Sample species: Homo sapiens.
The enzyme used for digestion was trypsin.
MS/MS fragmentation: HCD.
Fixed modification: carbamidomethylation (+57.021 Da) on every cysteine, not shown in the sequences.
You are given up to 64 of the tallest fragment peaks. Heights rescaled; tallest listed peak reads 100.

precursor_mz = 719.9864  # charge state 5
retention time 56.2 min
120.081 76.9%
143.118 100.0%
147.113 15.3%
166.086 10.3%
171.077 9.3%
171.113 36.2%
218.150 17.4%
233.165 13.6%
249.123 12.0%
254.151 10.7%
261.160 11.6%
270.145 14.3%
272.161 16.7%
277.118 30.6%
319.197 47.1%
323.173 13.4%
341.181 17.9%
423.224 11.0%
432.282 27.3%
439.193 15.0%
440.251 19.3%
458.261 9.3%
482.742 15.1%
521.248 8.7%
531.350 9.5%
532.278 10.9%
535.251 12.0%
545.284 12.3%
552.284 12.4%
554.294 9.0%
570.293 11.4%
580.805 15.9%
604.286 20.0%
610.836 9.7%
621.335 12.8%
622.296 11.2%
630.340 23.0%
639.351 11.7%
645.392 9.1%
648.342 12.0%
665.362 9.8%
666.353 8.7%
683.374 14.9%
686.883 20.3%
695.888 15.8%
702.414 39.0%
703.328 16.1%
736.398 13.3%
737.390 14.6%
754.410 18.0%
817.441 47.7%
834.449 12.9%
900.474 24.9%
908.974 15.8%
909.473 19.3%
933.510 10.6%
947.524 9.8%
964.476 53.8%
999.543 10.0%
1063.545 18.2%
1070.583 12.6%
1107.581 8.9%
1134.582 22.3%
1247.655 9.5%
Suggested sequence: GITSVVPSHQATVLLFEPSNGTLLAVM[+15.9949]DGNVITAK (98%)
Modified residues: oxidation on M27 | Formula: C159H263N41O51S | Theoretical neutral mass: 3594.8967 Da | Precursor error: -0.3 ppm | Explained intensity: 73% | Bond coverage: 17 of 34 | Protein: Ketimine reductase mu-crystallin (CRYM, Q14894) | Protein's organism: Homo sapiens
Ion assignments: 147.113 y1 | 218.150 y2 | 319.197 y3 | 432.282 y4 | 531.350 y5 | 645.392 y6 | 702.414 y7 | 817.441 y8 | 964.476 y9 | 482.742 y9 2+ | 1063.545 y10 | 532.278 y10 2+ | 1134.582 y11 | 908.974 y18 2+ | 171.113 b2 | 272.161 b3 | 458.261 b5 | 639.351 b13 2+ | 695.888 b14 2+ | 900.474 y9-CH4SO | 999.543 y10-CH4SO | 1070.583 y11-CH4SO | 254.151 b3-H2O | 341.181 b4-H2O | 440.251 b5-H2O | 580.805 b12-H2O 2+ | 630.340 b13-H2O 2+ | 686.883 b14-H2O 2+ | 143.118 a2 | 233.165 int LF-CO | 249.123 int FE-CO | 261.160 int LF | 277.118 int FE | 521.248 int PSHQA | 570.293 int PSNGTL | 622.296 int PSHQAT | 120.081 imm(F) | 909.473 y18 2+ isotope